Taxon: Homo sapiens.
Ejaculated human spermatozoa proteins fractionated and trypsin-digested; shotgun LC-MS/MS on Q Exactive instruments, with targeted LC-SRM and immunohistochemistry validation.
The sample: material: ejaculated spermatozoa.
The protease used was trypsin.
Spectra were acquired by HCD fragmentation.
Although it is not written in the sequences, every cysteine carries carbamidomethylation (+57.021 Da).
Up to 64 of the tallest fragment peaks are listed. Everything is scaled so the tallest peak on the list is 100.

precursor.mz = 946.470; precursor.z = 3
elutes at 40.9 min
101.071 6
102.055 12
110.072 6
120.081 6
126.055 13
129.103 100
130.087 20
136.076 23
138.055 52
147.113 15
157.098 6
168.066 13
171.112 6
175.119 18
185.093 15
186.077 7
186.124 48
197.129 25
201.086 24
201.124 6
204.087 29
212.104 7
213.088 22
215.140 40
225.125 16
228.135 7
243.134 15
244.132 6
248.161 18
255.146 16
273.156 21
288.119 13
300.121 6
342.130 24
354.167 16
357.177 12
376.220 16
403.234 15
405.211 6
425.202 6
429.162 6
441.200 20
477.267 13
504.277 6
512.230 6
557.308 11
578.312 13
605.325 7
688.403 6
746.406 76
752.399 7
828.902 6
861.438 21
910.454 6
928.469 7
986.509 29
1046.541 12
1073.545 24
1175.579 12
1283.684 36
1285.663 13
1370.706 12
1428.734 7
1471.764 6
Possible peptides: {"GKSPDEVLENIYGLM[Oxidation]EGKDPATTGATK": 0.90}
Formula: C121H197N31O45S | Order taken from the database: G1-K2, P4-V7, L8-M15, G17-K18, P20-A21, G24-A25
Fragment annotation: 102.055 imm E | 129.103 y(1)-H2O+ | 130.087 y(1)-NH3+ | 136.076 imm Y | 147.113 y(1)+ | 186.124 b(2)+ | 248.161 y(2)+ | 255.146 b(3)-H2O+ | 273.156 b(3)+ | 300.121 internal SPD | 342.130 internal PDE | 357.177 b(7)++ | 376.220 y(4)+ | 405.211 b(8)-NH3++ | 429.162 internal SPDE | 441.200 internal PDEV | 477.267 y(5)+ | 578.312 y(6)+ | 746.406 y(8)+ | 861.438 y(9)+ | 1046.541 y(11)+ | 1175.579 y(12)+ | 1428.734 y(15)-CH4SO+